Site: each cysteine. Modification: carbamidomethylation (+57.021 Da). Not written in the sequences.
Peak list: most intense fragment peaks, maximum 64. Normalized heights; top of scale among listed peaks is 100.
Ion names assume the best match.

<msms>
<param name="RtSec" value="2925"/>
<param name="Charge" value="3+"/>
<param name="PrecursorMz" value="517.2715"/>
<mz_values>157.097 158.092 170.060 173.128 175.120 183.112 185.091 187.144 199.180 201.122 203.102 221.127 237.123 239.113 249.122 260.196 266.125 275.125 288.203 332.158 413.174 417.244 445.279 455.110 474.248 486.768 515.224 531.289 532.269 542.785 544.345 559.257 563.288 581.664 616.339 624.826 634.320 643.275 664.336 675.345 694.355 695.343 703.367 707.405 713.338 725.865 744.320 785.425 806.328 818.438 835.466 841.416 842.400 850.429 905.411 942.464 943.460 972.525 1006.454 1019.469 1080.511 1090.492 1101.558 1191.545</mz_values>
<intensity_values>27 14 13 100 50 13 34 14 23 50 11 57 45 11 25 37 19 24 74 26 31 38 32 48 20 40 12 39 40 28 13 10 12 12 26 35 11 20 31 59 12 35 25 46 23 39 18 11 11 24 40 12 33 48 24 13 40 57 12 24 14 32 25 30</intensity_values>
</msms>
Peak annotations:
260.196	y2
445.279	y4
544.345	y5
707.405	y6
835.466	y7
972.525	y8
486.768	y8^2
1101.558	y9
624.826	y10^2
675.345	y11^2
725.865	y12^2
201.122	b2
1006.454	b8
818.438	y7-17
542.785	y9-17^2
183.112	b2-18
173.128	a2
515.224	int. TFEH
Suggested sequence: VTTFEHQYVNAIK 0.99
Chemical formula: C71H108N18O21 | Theoretical neutral mass: 1548.7936 Da | Mass error: -0.6 ppm | Explained intensity: 35% | Bonds covered: 10 of 12 | Source protein: Guanine nucleotide-binding protein subunit alpha-11 (Gna11, P21278) | Location: 121-133

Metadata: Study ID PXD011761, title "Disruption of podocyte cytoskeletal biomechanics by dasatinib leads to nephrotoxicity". The sample material stems from Mus musculus. Conditions of this sample: strain: conditionally immortalized mouse podocyte line; material: differentiated podocytes (cultured cells); treatment: dasatinib; dose: 2 µM; time: 1 h treatment; extract: phosphotyrosine immunoprecipitation, in-gel trypsin digest. Proteins were subjected to digestion with trypsin. The data come from Q Exactive.